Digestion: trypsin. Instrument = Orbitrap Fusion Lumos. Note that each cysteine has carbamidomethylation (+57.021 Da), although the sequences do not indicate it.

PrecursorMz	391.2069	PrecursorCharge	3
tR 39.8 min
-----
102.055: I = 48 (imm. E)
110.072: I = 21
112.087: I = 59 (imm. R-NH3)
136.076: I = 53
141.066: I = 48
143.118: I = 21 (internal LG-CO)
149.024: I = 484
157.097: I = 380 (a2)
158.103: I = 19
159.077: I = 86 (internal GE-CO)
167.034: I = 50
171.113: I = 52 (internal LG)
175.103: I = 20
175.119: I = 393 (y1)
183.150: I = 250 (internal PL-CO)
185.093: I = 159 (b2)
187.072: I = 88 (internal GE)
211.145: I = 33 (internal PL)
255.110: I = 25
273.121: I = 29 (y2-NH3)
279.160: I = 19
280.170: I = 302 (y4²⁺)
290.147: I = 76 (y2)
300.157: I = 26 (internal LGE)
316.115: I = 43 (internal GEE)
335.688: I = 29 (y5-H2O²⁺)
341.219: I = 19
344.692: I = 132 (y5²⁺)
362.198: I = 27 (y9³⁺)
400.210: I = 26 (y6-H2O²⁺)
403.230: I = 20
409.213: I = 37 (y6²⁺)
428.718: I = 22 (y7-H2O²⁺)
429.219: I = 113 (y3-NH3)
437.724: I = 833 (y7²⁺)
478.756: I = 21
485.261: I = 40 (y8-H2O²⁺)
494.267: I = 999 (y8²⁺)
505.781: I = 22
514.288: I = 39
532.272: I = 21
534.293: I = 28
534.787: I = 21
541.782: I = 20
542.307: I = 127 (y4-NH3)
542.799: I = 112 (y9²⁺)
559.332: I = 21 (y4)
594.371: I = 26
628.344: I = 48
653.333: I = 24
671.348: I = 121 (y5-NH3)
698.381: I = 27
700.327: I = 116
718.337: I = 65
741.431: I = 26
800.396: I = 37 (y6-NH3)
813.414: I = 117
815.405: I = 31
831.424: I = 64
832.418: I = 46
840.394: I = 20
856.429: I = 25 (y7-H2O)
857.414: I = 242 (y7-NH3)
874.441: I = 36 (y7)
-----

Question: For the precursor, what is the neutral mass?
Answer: The expression (m/z − 1.00728) × 3 evaluates to 1170.599 Da.

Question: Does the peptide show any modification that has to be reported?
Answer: Nope.

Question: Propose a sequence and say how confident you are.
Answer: SPLGEELRDR 99%